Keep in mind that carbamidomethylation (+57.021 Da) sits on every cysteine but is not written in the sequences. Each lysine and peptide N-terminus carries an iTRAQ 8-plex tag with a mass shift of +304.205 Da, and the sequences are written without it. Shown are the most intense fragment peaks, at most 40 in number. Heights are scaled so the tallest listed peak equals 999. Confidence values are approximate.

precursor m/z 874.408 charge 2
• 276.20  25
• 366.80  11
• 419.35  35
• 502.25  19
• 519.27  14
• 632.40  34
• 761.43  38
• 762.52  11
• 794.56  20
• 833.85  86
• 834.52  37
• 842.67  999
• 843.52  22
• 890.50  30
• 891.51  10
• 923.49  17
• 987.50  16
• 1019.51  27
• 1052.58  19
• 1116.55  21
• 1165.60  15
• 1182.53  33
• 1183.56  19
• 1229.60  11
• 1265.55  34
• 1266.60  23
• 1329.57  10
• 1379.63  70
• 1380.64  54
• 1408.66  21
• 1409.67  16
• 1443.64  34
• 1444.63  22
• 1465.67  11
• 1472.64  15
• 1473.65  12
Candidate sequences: {"NM[Oxidation]YEEEINETR": "highly likely"}
Modified residues: oxidation on M2
Molecular formula: C65[13C]7H114N19[15N]O28S
Calculated monoisotopic mass: 1746.8037 Da
Intensity explained: 17%
Cleavages seen: 8 of 10
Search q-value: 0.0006
Residues the ladder does not order: N8-E9, T10-R11
Peak labels:
| m/z | ion |
|---|---|
| 276.20 | y2 |
| 419.35 | b1 |
| 519.27 | y4 |
| 632.40 | y5 |
| 761.43 | y6 |
| 762.52 | y6+i |
| 890.50 | y7 |
| 891.51 | y7+i |
| 987.50 | b5 |
| 1019.51 | y8 |
| 1116.55 | b6 |
| 1182.53 | y9 |
| 1183.56 | y9+i |
| 1229.60 | b7 |

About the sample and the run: Organism of origin: Rattus rattus. Peptides were generated by digestion with trypsin. The measurements used LTQ Orbitrap Velos as the mass spectrometer and CID for fragmentation. Expect fragment mass errors of up to 0.5 m/z.